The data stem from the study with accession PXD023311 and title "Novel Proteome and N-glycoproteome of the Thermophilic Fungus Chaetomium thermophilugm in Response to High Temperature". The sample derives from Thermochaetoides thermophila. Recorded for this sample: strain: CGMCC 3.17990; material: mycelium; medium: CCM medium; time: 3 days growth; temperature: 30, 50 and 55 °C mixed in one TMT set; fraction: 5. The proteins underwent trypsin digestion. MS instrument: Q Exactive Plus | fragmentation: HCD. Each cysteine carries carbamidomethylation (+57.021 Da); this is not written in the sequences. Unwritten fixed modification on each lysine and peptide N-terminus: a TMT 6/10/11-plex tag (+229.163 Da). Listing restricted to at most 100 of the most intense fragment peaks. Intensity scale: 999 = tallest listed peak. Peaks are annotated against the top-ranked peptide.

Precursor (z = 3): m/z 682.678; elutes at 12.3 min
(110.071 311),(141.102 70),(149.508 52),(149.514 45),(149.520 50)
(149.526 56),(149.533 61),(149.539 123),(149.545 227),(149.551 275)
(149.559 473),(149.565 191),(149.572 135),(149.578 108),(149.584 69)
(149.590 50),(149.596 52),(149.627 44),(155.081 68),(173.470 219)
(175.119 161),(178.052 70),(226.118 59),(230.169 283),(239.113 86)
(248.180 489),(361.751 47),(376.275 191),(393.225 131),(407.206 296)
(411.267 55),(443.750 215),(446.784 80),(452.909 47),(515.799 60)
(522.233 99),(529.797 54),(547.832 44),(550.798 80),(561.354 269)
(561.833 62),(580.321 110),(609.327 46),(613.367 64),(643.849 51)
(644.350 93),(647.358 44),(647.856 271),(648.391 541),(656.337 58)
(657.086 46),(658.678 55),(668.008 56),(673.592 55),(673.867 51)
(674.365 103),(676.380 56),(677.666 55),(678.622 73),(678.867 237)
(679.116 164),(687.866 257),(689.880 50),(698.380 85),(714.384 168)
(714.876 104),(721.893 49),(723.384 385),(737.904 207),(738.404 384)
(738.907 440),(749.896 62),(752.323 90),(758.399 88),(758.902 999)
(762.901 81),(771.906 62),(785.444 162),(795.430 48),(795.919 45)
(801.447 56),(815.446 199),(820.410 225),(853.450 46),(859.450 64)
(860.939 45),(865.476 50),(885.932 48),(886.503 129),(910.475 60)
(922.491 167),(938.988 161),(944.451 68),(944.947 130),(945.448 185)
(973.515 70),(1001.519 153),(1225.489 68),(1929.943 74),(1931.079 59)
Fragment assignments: {"175.119": "y1", "230.169": "whole tag", "407.206": "y3", "411.267": "b3^2", "446.784": "b4^2", "522.233": "y4", "561.833": "b6^2", "647.856": "b8^2", "698.380": "b9^2", "752.323": "y6", "762.901": "b10^2", "820.410": "b11^2", "885.932": "b12^2", "1225.489": "y11"}
Peptide call: KYAATEGDTEN[Deamidated]MTR
Confidence: fairly confident
Lower-ranked matches: -
PTMs: deamidation on N11
Chemical formula: C80[13C]8H142N20[15N]2O31S
Backbone bonds with an ion: 9 of 13
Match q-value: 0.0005
Species: Chaetomium thermophilum
Residues the ladder does not order: K1-A3, T5-E6, G7-D8